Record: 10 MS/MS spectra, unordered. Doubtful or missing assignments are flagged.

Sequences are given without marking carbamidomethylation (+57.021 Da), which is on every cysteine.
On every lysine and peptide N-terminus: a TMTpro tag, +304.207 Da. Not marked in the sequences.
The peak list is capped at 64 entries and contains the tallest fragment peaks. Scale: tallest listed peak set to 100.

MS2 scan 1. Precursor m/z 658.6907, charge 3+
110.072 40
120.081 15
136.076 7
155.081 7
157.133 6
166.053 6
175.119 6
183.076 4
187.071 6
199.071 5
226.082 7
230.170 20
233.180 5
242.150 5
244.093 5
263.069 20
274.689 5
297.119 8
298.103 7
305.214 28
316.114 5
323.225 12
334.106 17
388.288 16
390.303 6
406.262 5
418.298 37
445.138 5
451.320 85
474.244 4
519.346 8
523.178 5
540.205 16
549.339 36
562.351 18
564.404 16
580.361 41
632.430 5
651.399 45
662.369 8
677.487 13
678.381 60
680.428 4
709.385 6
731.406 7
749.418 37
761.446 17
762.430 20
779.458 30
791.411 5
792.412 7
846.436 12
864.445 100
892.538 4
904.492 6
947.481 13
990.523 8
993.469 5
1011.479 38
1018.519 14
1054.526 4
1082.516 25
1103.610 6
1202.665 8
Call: LMEADM(ox)AIQAEK (secure)
Fragment assignments: 187.07 int AD; 242.15 int IQ; 263.07 int DM(ox); 298.10 int EAD-H2O; 305.21 tag ion; 316.11 int EAD; 334.11 int ADM(ox); 390.30 a1; 418.30 b1; 451.32 y1; 549.34 b2; 562.35 y2-H2O; 580.36 y2; 651.40 y3; 678.38 b3; 731.41 b4-H2O; 749.42 b4; 761.45 y4-H2O; 762.43 y4-NH3; 779.46 y4; 846.44 b5-H2O; 864.45 b5; 892.54 y5; 947.48 b6-CH4SO; 993.47 b6-H2O; 1011.48 b6; 1018.52 b7-CH4SO; 1054.53 a7; 1082.52 b7

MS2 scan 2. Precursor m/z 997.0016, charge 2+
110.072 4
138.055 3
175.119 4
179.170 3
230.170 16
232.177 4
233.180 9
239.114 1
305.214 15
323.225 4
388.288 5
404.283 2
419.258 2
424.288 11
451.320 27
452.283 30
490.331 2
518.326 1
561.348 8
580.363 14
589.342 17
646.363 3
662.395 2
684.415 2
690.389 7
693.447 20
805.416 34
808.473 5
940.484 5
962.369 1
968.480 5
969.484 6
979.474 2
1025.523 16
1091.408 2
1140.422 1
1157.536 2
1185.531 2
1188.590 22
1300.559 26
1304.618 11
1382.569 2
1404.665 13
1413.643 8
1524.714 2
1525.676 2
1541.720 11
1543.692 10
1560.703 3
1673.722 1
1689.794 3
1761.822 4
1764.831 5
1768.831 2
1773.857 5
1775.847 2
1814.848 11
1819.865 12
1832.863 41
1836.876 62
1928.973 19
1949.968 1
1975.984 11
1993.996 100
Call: FHTDYGCDIEK (secure)
Fragment assignments: 110.07 imm(H); 239.11 int HT; 305.21 tag ion; 424.29 a1; 451.32 y1; 452.28 b1; 561.35 a2; 580.36 y2; 589.34 b2; 662.40 a3; 690.39 b3; 693.45 y3; 805.42 b4; 808.47 y4; 940.48 a5; 968.48 b5; 969.48 b5 isotope; 1025.52 y6; 1157.54 a7; 1185.53 b7; 1188.59 y7; 1300.56 b8; 1404.67 y9; 1413.64 b9; 1541.72 y10

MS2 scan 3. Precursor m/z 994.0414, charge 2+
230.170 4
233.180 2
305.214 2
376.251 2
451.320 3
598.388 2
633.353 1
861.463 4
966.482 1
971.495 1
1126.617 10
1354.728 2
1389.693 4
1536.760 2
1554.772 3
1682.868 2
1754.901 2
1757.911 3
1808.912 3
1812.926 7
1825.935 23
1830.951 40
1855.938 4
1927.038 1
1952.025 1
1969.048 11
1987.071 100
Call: AQEIDRENEFK (probable)
Fragment assignments: 305.21 tag ion; 376.25 b1; 451.32 y1; 598.39 y2; 633.35 b3; 861.46 b5; 1126.62 y6; 1354.73 y8; 1389.69 b9; 1536.76 b10; 1987.07 precursor

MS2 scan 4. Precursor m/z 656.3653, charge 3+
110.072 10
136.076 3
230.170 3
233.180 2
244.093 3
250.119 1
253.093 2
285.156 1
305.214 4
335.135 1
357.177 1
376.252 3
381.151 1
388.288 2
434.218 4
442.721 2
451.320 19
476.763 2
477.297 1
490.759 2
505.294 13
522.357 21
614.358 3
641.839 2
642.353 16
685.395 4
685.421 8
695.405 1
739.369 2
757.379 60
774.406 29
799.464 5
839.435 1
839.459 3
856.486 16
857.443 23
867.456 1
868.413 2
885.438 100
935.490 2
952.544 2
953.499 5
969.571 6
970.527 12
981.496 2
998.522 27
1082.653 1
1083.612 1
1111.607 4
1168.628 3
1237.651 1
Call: AEHDQLLGNYAK (secure)
Fragment assignments: 110.07 imm(H); 136.08 imm(Y); 244.09 int DQ; 253.09 int HD; 285.16 int LGN; 305.21 tag ion; 335.14 int GNY; 357.18 int DQL; 376.25 b1; 381.15 int HDQ; 434.22 b5-H2O(2+); 451.32 y1; 477.30 a2; 490.76 b6-H2O(2+); 505.29 b2; 522.36 y2; 614.36 a3; 641.84 b9(2+); 642.35 b3; 685.42 y3; 739.37 b4-H2O; 757.38 b4; 799.46 y4; 839.46 y5-NH3; 856.49 y5; 857.44 a5; 868.41 b5-NH3; 885.44 b5; 952.54 y6-NH3; 969.57 y6; 970.53 a6; 981.50 b6-NH3; 998.52 b6; 1082.65 y7; 1083.61 a7; 1111.61 b7; 1168.63 b8

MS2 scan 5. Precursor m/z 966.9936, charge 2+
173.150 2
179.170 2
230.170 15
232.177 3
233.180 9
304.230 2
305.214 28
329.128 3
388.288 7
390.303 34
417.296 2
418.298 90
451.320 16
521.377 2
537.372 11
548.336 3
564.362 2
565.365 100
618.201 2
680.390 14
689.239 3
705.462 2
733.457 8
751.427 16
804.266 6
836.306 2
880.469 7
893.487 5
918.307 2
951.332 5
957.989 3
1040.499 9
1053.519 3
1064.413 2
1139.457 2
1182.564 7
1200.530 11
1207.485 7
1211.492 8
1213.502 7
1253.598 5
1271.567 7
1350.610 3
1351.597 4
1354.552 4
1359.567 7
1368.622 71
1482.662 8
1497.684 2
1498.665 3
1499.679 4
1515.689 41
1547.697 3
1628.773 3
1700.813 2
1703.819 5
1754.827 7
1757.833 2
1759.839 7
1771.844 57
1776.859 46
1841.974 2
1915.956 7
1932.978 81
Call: not identified

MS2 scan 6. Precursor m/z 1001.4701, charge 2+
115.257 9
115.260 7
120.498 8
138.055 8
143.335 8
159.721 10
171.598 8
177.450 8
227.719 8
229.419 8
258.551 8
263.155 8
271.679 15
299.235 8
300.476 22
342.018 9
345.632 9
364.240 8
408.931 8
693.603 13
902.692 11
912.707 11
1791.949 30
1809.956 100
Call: no peptide assigned

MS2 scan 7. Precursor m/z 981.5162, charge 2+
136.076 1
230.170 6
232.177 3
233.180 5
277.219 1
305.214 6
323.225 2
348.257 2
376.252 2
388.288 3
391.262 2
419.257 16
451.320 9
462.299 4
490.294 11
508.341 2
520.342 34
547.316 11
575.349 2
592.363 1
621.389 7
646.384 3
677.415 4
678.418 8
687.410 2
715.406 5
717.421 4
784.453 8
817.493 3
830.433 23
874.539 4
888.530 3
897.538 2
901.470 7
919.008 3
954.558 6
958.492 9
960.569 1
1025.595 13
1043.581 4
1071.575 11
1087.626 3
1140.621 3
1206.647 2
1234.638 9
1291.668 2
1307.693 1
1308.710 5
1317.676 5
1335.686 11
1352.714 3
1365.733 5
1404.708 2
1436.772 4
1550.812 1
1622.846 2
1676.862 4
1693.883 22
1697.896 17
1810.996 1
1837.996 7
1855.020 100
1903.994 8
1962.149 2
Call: unassigned

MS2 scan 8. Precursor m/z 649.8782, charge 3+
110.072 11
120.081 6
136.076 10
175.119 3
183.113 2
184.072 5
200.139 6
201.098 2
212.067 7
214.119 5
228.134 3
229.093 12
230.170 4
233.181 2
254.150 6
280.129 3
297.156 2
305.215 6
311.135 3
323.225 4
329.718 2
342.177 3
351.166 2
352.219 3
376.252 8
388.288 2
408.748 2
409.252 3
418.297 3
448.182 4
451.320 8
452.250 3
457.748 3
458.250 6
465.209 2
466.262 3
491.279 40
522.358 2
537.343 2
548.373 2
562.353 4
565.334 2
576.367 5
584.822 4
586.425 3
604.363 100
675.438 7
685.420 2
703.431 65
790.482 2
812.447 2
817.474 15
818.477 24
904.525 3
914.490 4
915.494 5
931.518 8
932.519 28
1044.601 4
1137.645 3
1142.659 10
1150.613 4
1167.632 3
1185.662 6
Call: unknown

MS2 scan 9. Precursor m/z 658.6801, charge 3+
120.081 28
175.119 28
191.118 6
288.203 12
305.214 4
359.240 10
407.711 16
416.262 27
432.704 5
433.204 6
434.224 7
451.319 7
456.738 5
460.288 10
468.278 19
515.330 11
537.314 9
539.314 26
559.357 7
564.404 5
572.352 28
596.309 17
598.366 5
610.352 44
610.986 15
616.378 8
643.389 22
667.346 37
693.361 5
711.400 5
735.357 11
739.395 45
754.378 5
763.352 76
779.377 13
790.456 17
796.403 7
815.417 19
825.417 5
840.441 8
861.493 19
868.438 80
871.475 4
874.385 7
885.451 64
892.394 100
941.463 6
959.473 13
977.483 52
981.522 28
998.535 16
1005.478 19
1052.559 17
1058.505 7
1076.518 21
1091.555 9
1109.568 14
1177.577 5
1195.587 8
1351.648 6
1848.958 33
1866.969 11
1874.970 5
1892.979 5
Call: unassigned

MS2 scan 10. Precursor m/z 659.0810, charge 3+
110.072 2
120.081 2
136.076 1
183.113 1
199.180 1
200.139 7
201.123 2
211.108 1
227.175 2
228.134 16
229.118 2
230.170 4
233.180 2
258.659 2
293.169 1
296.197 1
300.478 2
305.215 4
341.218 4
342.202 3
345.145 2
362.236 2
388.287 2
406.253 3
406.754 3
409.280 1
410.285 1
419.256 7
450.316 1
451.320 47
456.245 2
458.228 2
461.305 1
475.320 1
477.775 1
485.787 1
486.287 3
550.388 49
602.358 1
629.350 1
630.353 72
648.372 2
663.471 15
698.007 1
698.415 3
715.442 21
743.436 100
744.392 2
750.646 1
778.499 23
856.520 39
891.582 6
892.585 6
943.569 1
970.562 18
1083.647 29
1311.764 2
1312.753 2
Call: not identified

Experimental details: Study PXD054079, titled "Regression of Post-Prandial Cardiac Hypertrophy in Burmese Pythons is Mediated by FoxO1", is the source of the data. Sample: Python bivittatus. The digesting enzyme was trypsin. For these measurements the instrument was Q Exactive HF-X. Charge deconvolution was applied to those fragments whose charge was readable.